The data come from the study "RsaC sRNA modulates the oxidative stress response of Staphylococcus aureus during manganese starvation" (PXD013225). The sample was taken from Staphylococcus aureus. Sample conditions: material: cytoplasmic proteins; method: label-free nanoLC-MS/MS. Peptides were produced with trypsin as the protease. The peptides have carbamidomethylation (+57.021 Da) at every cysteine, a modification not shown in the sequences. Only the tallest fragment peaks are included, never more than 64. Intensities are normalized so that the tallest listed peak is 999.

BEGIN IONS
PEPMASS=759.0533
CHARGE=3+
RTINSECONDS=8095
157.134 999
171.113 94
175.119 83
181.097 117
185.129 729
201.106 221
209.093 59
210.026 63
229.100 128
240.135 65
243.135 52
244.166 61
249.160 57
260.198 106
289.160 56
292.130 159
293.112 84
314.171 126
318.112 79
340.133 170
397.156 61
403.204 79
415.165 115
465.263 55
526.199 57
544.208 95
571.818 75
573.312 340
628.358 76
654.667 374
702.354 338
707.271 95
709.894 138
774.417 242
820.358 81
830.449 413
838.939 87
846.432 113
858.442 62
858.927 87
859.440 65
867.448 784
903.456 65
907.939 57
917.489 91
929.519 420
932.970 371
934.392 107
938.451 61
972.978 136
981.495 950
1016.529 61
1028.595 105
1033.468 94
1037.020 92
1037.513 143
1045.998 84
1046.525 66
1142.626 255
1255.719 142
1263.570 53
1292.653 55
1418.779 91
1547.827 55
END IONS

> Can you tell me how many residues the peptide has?
20 residues long.

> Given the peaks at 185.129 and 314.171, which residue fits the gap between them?
They sit 129.042 apart, and that matches glutamate (E) (residue mass 129.043).

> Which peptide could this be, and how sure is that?
1) ALEPMGEEYLNVVKEGLNNR: 0.99

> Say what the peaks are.
175.119 y1+, 289.160 y2+, 403.204 y3+, 573.312 y5+, 702.354 y6+, 830.449 y7+, 929.519 y8+, 465.263 y8++, 1028.595 y9+, 1142.626 y10+, 571.818 y10++, 1255.719 y11+, 628.358 y11++, 1418.779 y12+, 709.894 y12++, 1547.827 y13+, 774.417 y13++, 838.939 y14++, 867.448 y15++, 932.970 y16++, 981.495 y17++, 654.667 y17+++, 185.129 b2+, 314.171 b3+, 858.442 y15-H2O++, 858.927 y15-NH3++, 972.978 y17-NH3++, 1037.020 y18-H2O++, 1037.513 y18-NH3++, 157.134 a2+, 171.113 GL internal, 201.106 PM-CO internal, 229.100 PM internal, 243.135 LE internal, 293.112 EY internal, 318.112 MGE internal, 415.165 EPMG internal, 544.208 PMGEE internal, 707.271 PMGEEY internal